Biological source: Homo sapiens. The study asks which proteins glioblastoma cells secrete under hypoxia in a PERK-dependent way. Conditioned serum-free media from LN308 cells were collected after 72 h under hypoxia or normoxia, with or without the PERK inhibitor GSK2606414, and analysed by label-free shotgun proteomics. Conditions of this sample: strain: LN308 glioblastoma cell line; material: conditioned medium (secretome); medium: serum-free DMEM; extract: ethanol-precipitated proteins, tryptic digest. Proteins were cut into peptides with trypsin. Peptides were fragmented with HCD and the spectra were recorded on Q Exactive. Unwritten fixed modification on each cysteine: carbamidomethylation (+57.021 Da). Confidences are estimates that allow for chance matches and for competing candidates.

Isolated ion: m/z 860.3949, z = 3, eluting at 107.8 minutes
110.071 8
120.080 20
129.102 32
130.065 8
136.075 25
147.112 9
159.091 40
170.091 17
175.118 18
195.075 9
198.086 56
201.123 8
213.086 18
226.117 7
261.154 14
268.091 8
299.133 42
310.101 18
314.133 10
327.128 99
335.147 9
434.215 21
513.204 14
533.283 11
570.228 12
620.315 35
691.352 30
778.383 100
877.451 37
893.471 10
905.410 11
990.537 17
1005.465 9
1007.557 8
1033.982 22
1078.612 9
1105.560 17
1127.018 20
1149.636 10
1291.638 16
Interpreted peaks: [(175.118, "y(1) +R"), (335.147, "y(2) +C"), (434.215, "y(3) +V"), (533.283, "y(4) +V"), (620.315, "y(5) +S"), (691.352, "y(6) +A"), (778.383, "y(7) +S"), (877.451, "y(8) +V"), (990.537, "y(9) +L"), (1105.560, "y(10) +D"), (1291.638, "y(11) +W"), (905.410, "y(15)(2+)"), (1005.465, "y(17)(2+) +TV"), (1033.982, "y(18)(2+) +G"), (1127.018, "y(19)(2+) +W"), (198.086, "b(2) +[+26.0157]-NG"), (327.128, "b(3) +E"), (513.204, "b(4) +W"), (570.228, "b(5) +G"), (310.101, "b(3)-NH3"), (170.091, "a(2)"), (299.133, "a(3)"), (201.123, "int. TV"), (159.091, "imm. W")]
Best match: [+26.0157]-NGEWGTVCDDKWDLVSASVVCR (confidence 90%)
Modifications: an acetaldehyde adduct on the N-terminus | Theoretical neutral mass: 2578.1581 Da | Precursor error: +1.9 ppm | Share of listed intensity explained: 77% | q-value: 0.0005 | From protein: Lysyl oxidase homolog 2 (LOXL2, Q9Y4K0) | Location: 344-365 | Taxon: Homo sapiens | Residues whose order the peaks leave open: N1-G2, T6-V7, C8-K11